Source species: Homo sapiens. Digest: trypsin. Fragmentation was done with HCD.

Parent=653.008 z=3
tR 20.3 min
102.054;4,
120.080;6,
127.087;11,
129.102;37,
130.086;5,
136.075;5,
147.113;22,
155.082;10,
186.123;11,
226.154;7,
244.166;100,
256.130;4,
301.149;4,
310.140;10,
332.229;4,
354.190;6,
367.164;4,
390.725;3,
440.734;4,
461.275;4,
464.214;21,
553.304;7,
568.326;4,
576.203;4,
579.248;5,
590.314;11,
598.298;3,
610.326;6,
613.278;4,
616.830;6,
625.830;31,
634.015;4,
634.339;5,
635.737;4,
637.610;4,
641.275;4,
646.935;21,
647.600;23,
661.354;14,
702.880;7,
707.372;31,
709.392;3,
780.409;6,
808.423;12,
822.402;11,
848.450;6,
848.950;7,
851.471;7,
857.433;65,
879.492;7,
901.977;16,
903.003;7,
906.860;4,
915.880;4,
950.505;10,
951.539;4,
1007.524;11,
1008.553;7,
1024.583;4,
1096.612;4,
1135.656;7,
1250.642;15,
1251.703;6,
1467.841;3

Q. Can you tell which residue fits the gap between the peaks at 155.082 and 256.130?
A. A difference of 101.048 is observed; it matches threonine (T), residue mass 101.048.

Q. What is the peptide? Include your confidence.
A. {"GPTGERPLAAGKDPGPPDPK": "99%"}

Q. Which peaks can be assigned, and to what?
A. E immonium 102.05, a2 127.09, y1-H2O 129.10, y1-NH3 130.09, y1 147.11, b2 155.08, int. GK 186.12, y2-H2O 226.15, y2 244.17, b3 256.13, int. GKD 301.15, int. PPD 310.14, y7 2+ 354.19, int. DPGP 367.16, int. PGPPD 464.21, y5 553.30, b6 598.30, y6 610.33, b13-H2O 2+ 616.83, b13 2+ 625.83, y7 707.37, b8 808.42, y8 822.40, b18 2+ 857.43, y18 2+ 901.98, b10 950.51, b11 1007.52, b13 1250.64

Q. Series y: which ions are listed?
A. y1, y2, y5, y6, y7, y8 and y18.

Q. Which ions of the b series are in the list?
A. b2, b3, b6, b8, b10, b11, b13 and b18.

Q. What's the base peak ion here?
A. What appears at m/z 244.166 is y2, namely the last 2 residues (PK), charge 1+.

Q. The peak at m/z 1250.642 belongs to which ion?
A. Ion: b13. m/z: 1250.642. Corresponds to the first 13 residues (GPTGERPLAAGKD), charge 1+.